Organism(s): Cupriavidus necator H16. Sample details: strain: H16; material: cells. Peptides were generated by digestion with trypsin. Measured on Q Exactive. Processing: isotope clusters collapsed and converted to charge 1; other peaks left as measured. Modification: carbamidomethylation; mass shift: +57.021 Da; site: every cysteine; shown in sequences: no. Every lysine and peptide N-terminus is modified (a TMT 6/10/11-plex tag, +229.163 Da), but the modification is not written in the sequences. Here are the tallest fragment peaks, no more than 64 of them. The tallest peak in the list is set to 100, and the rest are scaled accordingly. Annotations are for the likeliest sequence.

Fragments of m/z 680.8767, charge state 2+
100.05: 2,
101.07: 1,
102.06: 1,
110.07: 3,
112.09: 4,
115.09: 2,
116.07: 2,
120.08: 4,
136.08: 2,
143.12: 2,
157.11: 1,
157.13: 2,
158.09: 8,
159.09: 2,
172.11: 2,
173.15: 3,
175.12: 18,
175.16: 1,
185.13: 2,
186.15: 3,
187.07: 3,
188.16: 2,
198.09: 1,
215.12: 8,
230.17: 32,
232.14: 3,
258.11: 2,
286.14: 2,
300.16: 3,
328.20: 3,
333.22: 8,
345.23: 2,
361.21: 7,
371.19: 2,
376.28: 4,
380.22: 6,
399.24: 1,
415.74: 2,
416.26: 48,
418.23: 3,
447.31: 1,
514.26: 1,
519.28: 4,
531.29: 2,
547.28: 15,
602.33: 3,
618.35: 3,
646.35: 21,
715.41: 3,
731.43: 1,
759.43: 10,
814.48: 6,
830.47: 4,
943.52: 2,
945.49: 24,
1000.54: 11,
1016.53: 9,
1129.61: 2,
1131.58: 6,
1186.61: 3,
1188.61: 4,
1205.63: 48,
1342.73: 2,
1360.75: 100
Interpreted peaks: precursor at 1360.75; y4 at 416.26; tag ion at 230.17; b7 at 945.49; b4 at 646.35; y1 at 175.12; b3 at 547.28; y10 at 1000.54; b5 at 759.43; b8 at 1016.53; y1-NH3 at 158.09; a1 at 333.22; y2-NH3 at 215.12; b1 at 361.21; y8 at 814.48; immonium R-NH3 at 112.09; a3 at 519.28; b6 at 830.47; y7 at 715.41; y2 at 232.14; internal IAD at 300.16; a4 at 618.35; y3-NH3 at 328.20; b2 at 418.23; internal GE at 187.07; y6 at 602.33; internal ADA at 258.11; internal IA-CO at 157.13; internal IA at 185.13; b9 at 1129.61; y5 at 531.29; y9 at 943.52; y3 at 345.23; internal IADA at 371.19; internal GEV at 286.14; y4-NH3 at 399.24; y1-H2O at 157.11; y5-NH3 at 514.26; a5 at 731.43; immonium E at 102.06
Peptide: MGEVIADALGR
Chance of being right: 99%
Modified residues: only the fixed ones; Calculated monoisotopic mass: 1359.7383 Da; Explained intensity: 78%; Source protein: 4-hydroxy-tetrahydrodipicolinate reductase (dapB, Q0K705); Precursor neutral mass: 1359.739 Da; Order not fixed by the main ion series: none